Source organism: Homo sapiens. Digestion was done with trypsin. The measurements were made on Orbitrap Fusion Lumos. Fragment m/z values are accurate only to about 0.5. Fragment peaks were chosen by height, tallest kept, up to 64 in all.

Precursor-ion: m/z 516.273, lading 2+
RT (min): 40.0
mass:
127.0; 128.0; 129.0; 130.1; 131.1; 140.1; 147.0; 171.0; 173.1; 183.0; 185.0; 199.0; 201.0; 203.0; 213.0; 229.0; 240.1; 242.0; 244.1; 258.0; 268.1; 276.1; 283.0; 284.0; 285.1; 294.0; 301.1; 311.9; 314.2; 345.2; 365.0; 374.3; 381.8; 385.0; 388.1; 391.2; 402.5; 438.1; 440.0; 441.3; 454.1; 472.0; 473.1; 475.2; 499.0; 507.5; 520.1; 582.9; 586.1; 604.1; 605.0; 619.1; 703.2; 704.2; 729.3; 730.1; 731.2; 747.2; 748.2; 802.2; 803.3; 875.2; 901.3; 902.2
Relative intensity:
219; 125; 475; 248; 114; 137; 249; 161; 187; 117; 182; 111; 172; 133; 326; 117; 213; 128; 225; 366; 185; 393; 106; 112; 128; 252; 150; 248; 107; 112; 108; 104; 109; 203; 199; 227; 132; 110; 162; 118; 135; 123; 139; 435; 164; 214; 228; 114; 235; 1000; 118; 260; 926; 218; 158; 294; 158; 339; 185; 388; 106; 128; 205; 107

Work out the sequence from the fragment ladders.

Neutral mass 1030.531 Da (precursor m/z 516.273, 2+).

y series, read from the C-terminus, starting from water plus a proton (19.018):
y1 147.0: +128.0 = K/Q
y2 276.1: +129.1 = E
y3 391.2: +115.1 = D
y(n) 604.1: +212.9 = a gap that could be G + R, or N + V
y(n) 703.2: +99.1 = V
MH+ exceeds the last y ion by 328.3, corresponding to a gap that this step does not resolve

Take a proton (1.007) as the start and read the b series from the N-terminus:
b2 201.0: +200.0 = a gap that could be A + E, or C + P, or L/I + S, or T + V
b(n) 499.0: +298.0 = a gap that this step does not resolve

Joining the ladders at b 201.0 and y 703.2: 128.3 = K/Q
Joining the ladders at b 499.0 and y 604.1: 70.6 = A
Joining the ladders at b 499.0 and y 391.2: 142.3 = perhaps A + A

That gives [gap 200.0](K/Q)VA[gap 142.3]DE(K/Q); these steps do not settle the rest.

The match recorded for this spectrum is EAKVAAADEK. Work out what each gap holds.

200.0: EA, 200.080 by calculation
142.3: AA, 142.074 by calculation
Peptide mass: 1030.529 Da (calculated).

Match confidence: 99%
Peak identities:
129.0	y1-H2O
147.0	y1
173.1	a2
183.0	b2-H2O
201.0	b2
258.0	y2-H2O or y5-H2O 2+
276.1	y2
301.1	a3
391.2	y3
499.0	b5
604.1	y6
605.0	y6 M+1
703.2	y7
704.2	y7 M+1